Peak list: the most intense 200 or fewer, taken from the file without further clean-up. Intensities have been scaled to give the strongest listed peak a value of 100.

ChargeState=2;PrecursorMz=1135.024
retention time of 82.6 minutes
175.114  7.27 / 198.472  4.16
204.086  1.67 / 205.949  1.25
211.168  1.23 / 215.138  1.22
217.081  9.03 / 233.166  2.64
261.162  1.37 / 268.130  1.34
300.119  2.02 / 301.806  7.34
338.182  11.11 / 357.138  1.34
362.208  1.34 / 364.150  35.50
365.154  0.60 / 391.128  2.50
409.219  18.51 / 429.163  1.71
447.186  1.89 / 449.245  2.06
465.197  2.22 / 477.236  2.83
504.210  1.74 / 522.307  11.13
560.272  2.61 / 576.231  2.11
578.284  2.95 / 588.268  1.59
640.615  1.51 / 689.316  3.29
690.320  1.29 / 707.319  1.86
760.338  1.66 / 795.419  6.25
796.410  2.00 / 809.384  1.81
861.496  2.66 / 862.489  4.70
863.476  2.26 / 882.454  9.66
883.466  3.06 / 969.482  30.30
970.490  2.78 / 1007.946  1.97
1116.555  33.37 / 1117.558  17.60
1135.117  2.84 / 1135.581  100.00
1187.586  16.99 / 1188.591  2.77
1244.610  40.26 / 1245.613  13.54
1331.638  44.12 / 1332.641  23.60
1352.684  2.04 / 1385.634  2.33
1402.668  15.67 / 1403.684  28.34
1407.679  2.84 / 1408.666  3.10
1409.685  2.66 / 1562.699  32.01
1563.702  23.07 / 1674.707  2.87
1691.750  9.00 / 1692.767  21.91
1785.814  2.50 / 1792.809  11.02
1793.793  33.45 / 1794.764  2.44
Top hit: TDFITEC[Carbamidomethyl]ASGAFSSC[Carbamidomethyl]LLAYR, probable, 90%
Formula: C98H149N25O33S2
Calculated monoisotopic mass: 2268.0191 Da
Intensity explained: 63%
Cleavages seen: 16 of 19
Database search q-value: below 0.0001
Precursor neutral mass: 2268.033 Da
Interpreted peaks:
215.138 → internal IT
217.081 → b2
233.166 → internal FI-CO
261.162 → internal FI
338.182 → y2
362.208 → internal FIT
364.150 → b3
365.154 → b3 isotope
391.128 → internal TEC[Carbamidomethyl]
409.219 → y3
477.236 → b4
504.210 → internal ITEC[Carbamidomethyl]
522.307 → y4
560.272 → b5-H2O
578.284 → b5
689.316 → b6-H2O
690.320 → b6-H2O isotope
707.319 → b6
795.419 → y6
882.454 → y7
969.482 → y8
970.490 → y8 isotope
1116.555 → y9
1117.558 → y9 isotope
1187.586 → y10
1188.591 → y10 isotope
1244.610 → y11
1245.613 → y11 isotope
1331.638 → y12
1332.641 → y12 isotope
1385.634 → y13-NH3
1402.668 → y13
1562.699 → y14
1563.702 → y14 isotope
1674.707 → y15-NH3
1691.750 → y15
1792.809 → y16

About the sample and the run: The sample was sourced from Sordaria macrospora. Recorded for this sample: strain: R19027 (wild type); genotype: wild type; genome: PRJNA391581; material: mycelium; time: 7 days; medium: BMM liquid medium; method: trypsin digestion, pH 8. Enzymatic digestion was performed using trypsin.